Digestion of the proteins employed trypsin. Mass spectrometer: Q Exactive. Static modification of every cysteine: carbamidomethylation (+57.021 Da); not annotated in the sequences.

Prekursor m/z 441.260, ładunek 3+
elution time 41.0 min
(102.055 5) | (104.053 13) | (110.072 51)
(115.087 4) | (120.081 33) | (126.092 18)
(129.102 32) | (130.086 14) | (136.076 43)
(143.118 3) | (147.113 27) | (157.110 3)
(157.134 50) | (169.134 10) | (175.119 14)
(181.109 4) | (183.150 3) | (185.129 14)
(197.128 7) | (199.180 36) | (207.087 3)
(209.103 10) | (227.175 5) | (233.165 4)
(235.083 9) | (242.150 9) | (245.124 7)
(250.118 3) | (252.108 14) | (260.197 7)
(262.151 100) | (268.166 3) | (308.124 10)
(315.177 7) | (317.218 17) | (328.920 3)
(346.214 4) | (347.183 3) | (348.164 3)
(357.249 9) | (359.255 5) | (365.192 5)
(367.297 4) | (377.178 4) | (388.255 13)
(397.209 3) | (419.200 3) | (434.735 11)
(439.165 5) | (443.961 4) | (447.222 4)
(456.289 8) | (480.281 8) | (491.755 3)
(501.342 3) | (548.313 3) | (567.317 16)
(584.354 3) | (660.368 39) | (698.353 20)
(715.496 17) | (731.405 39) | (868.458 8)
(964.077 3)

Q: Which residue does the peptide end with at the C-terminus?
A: R (arginine).

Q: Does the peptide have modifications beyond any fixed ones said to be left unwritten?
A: Modifications to report: none.

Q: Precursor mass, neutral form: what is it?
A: Subtract 1.00728 from the m/z and multiply the result by 3: 1320.758 Da.

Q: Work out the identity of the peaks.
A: 262.151 [y2], 110.072 [imm H], 731.405 [y7], 660.368 [y6], 199.180 [a2], 175.119 [y1], 434.735 [y8++], 242.150 [internal AGI], 868.458 [y8], 245.124 [y2-NH3], 227.175 [b2], 365.192 [internal INH], 377.178 [y3], 157.110 [y1-H2O], 491.755 [y9++]

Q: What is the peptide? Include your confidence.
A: ILINHAGIIDSR
P(correct): 99%
Looks chimeric with: ALMSYGIK, charge 2, m/z 441.74; its peaks: 147.113 [y1], 185.129 [b2], 260.197 [y2], 317.218 [y3], 480.281 [y4], 567.317 [y5], 698.353 [y6]